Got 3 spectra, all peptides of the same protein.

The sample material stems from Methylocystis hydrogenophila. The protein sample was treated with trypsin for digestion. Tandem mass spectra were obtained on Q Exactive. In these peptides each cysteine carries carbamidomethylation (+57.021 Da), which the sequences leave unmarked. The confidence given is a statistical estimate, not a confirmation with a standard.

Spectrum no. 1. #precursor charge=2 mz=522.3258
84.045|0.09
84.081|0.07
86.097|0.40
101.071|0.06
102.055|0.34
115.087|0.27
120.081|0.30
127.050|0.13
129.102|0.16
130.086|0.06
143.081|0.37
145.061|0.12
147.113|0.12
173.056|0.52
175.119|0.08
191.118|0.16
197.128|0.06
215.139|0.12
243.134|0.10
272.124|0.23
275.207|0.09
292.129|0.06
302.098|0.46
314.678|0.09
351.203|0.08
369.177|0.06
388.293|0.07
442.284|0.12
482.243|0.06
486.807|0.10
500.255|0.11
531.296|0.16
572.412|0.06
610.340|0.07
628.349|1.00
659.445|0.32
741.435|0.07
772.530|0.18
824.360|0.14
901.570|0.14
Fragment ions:
147.113 y1
275.207 y2
388.293 y3
572.412 y5
659.445 y6
772.530 y7
901.570 y8
486.807 y9++
143.081 b2
272.124 b3
129.102 y1-H2O
130.086 y1-NH3
442.284 y8-H2O++
115.087 a2
84.045 imm E-H2O
84.081 imm K-NH3
86.097 imm L/I
102.055 imm E
Putative IDs:
  AAEISAILKK (prob. 0.99)
Likely co-fragmented peptide: GDELPPGVMK (2+, m/z 521.76): b2 173.056, b3 302.098, y5 531.296, y6 628.349, y7 741.435

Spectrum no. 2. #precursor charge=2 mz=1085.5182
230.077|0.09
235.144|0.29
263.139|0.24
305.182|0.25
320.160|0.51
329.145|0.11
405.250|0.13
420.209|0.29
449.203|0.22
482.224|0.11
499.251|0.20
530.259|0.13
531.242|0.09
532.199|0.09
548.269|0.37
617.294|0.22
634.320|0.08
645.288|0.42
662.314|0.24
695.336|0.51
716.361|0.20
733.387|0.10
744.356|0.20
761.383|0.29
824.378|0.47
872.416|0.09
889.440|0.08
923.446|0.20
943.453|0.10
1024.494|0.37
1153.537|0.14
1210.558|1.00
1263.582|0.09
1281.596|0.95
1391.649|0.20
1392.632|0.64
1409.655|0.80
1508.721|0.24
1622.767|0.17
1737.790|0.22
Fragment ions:
305.182 y3
420.209 y4
695.336 y6
824.378 y7
923.446 y8
1024.494 y9
1153.537 y10
1210.558 y11
1281.596 y12
1409.655 y13
1508.721 y14
1737.790 y16
263.139 b2
320.160 b3
548.269 b5
662.314 b6
761.383 b7
889.440 b8
1622.767 b15
531.242 y5-NH3
1263.582 y12-H2O
1391.649 y13-H2O
1392.632 y13-NH3
530.259 b5-H2O
645.288 b6-NH3
744.356 b7-NH3
872.416 b8-NH3
943.453 b9-NH3
235.144 a2
634.320 a6
733.387 a7
230.077 int. DN
329.145 int. DNV
449.203 int. YGLD
Putative IDs:
  VYGLDNVQAGETVEFQDGTK (prob. 0.99)

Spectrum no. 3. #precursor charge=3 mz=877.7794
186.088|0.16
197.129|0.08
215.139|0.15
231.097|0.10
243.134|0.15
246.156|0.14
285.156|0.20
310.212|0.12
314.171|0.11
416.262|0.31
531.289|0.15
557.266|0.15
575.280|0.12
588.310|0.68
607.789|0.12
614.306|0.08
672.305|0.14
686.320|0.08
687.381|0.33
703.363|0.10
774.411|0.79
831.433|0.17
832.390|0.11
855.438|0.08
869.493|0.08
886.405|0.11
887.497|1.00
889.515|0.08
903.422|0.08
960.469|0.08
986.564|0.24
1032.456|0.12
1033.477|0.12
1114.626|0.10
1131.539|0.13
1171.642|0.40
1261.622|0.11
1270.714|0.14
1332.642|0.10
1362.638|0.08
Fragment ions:
246.156 y2
416.262 y4
531.289 y5
588.310 y6
687.381 y7
774.411 y8
887.497 y9
986.564 y10
1114.626 y11
1171.642 y12
1270.714 y13
243.134 b2
314.171 b3
575.280 b5
832.390 b8
903.422 b9
1032.456 b10
1131.539 b11
869.493 y9-H2O
557.266 b5-H2O
686.320 b7-NH3
886.405 b9-NH3
215.139 a2
186.088 int. AN
231.097 int. TE
285.156 int. VGQ
Putative IDs:
  EIANFGAEAEVTEVGQVLSVGDGIAR (prob. 0.99)

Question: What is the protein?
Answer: ATP synthase subunit alpha (atpA, A0A3G8M7C4, Methylocystis rosea).

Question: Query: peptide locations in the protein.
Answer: AAEISAILKK (5-14), EIANFGAEAEVTEVGQVLSVGDGIAR (15-40), VYGLDNVQAGETVEFQDGTK (41-60).

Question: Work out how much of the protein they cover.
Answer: The peptides cover 56 of the 509 residues, i.e. 11%.